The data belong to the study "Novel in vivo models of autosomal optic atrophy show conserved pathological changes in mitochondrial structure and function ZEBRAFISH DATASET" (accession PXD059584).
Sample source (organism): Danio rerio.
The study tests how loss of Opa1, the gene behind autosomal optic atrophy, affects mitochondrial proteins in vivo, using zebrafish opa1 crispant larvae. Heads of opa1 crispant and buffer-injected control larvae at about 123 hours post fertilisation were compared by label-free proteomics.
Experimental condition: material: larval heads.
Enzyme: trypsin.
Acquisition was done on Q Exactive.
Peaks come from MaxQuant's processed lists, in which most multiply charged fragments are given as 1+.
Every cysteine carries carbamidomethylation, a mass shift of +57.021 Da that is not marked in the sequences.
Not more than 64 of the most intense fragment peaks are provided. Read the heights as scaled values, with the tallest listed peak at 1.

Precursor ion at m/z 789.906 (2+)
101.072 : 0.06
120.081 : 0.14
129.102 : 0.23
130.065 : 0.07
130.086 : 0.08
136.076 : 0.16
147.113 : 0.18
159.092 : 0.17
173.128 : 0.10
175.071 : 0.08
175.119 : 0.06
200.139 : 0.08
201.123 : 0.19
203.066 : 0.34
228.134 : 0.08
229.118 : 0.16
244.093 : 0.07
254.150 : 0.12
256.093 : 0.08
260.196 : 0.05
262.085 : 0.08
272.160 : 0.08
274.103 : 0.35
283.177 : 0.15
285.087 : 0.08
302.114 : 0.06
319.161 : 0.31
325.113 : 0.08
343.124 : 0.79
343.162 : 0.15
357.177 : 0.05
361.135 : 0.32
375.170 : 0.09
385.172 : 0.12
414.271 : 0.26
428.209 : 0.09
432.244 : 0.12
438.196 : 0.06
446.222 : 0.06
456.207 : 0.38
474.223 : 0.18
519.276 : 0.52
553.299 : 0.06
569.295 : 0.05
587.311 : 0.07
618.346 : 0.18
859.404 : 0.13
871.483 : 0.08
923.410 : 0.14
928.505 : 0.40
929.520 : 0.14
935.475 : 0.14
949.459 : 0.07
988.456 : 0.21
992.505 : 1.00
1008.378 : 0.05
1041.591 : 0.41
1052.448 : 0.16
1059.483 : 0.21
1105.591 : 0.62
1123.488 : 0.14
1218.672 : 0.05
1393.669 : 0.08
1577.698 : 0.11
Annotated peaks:
ion	m/z
y1+ +K	147.113
y3+ +GD	319.161
y4+ +I	432.244
y5+ +S	519.276
y6+ +V	618.346
y10+	992.505
y11+ +L	1105.591
y11++	553.299
y12+ +I	1218.672
b2+ +SD	203.066
b3+ +A	274.103
b4+ +S	361.135
b5+ +I	474.223
y1-H2O+	129.102
y1-NH3+	130.086
y9-CH4SO+	871.483
y10-CH4SO+	928.505
y11-CH4SO+	1041.591
b3-H2O+	256.093
b4-H2O+	343.124
b5-H2O+	456.207
b6-H2O+	569.295
a2+	175.071
a5+	446.222
internal-SI-CO	173.128
internal-SI	201.123
internal-LGG	228.134
internal-ASI-H2O	254.150
internal-GGM(+15.99)	262.085
internal-ASI	272.160
internal-LGGM(+15.99)	375.170
Sequence: SDASILGGM(+15.99)IVSIGDK
Estimated confidence: secure, 99%
Calculated mass: 1577.7971 Da
Share of listed intensity explained: 67%
Cleavages seen: 10 of 15
Protein match: ATP synthase peripheral stalk subunit OSCP, mitochondrial (atp5po, Q6DRD1)
Taxon: Danio rerio
Precursor neutral mass: 1577.797 Da
Residues whose order the peaks leave open: S1-D2, G7-I10, G14-D15